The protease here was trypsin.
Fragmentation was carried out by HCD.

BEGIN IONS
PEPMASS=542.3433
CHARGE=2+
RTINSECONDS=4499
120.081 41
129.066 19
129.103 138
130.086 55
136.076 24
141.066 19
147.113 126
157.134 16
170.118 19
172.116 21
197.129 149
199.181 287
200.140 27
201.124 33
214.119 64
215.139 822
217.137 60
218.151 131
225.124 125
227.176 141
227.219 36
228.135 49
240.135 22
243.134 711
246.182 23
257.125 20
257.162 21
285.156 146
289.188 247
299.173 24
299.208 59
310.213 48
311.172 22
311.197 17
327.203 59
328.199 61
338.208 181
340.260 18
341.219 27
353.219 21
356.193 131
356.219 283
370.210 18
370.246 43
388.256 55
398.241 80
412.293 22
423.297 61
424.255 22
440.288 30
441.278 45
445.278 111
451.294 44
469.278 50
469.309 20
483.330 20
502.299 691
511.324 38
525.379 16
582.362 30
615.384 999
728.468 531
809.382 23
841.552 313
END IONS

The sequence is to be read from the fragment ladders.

The precursor sits at m/z 542.3433 with charge 2+, so the neutral mass is 1082.672 Da.

y ions: C-terminus first, starting mass water plus a proton (19.018):
y1 147.113: +128.095 = K
y2 218.151: +71.038 = A
y3 289.188: +71.037 = A
y4 388.256: +99.068 = V
y5 445.278: +57.022 = G
y6 502.299: +57.021 = G
y7 615.384: +113.085 = L/I
y8 728.468: +113.084 = L/I
y9 841.552: +113.084 = L/I
Gap between the last y ion and the whole peptide (MH+): 242.13 = a gap that may be E + L/I, or K + N (this step gives no order)

b ions in order from the N-terminus, measured from a proton (1.007):
b2 243.134: +242.127 = a gap that may be E + L/I, or K + N (this step gives no order)
b3 356.219: +113.085 = L/I

Together the steps give [242.127 Da]LLLGGVAAK, with each open stretch written as its mass. L is written for L/I.

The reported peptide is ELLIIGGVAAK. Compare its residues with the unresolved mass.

The gap of 242.127 is EL, calculated 242.127.
Its calculated mass is 1082.670 Da, and the precursor gives 1082.672.

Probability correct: 99%
Fragment annotation:
147.113 → y1
218.151 → y2
289.188 → y3
388.256 → y4
445.278 → y5
502.299 → y6
615.384 → y7
728.468 → y8
841.552 → y9
243.134 → b2
356.219 → b3
129.103 → y1-H2O
130.086 → y1-NH3
200.140 → y2-H2O
201.124 → y2-NH3
370.246 → y4-H2O
225.124 → b2-H2O
338.208 → b3-H2O
451.294 → b4-H2O
215.139 → a2
199.181 → internal-LL-CO
214.119 → internal-GGV
227.176 → internal-LL
228.135 → internal-IGG
285.156 → internal-GGVA
299.173 → internal-GVAA
327.203 → internal-IGGV
340.260 → internal-LLI
341.219 → internal-IIGG